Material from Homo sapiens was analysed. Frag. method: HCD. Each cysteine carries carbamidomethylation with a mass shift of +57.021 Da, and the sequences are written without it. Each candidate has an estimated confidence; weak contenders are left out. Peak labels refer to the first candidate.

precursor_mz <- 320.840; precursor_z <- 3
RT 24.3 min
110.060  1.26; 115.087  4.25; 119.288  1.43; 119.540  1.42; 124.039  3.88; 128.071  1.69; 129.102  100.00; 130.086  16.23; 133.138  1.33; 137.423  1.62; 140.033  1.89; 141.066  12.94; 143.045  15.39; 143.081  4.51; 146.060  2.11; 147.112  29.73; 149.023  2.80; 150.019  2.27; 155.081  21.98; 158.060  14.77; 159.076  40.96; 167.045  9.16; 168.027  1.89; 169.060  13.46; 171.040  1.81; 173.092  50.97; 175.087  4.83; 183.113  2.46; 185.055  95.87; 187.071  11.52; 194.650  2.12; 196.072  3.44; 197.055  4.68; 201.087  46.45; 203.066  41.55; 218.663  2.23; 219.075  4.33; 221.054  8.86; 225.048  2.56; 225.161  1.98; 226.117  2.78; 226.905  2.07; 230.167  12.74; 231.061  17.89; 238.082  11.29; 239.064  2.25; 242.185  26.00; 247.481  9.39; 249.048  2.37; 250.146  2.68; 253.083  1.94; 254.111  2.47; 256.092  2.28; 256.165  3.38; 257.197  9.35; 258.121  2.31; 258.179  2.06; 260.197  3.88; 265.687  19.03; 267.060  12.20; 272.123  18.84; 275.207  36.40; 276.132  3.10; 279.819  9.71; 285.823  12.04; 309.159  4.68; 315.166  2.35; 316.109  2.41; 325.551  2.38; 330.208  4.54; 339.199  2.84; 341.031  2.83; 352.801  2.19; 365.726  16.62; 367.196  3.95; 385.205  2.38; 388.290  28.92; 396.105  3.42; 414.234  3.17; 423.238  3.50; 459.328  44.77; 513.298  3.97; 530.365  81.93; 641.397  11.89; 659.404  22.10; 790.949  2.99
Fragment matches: 147.112 [y1+]; 275.207 [y2+]; 388.290 [y3+]; 194.650 [y3++]; 459.328 [y4+]; 230.167 [y4++]; 530.365 [y5+]; 265.687 [y5++]; 659.404 [y6+]; 330.208 [y6++]; 365.726 [y7++]; 423.238 [y8++]; 231.061 [b2+]; 129.102 [y1-H2O+]; 130.086 [y1-NH3+]; 257.197 [y2-H2O+]; 258.179 [y2-NH3+]; 641.397 [y6-H2O+]; 414.234 [y8-H2O++]; 203.066 [a2+]; 315.166 [precursor-NH3+++]; 254.111 [AEA-H2O internal]; 256.165 [AAL internal]; 272.123 [AEA internal]; 385.205 [EAAL internal]
Proposed peptides:
#1 DDAEAALKK | 0.90
Modified residues: none
Molecular formula: C40H69N11O16
Matched intensity: 50%
Protein's organism: Homo sapiens
Precursor neutral mass: 959.498 Da
Order taken from the database: none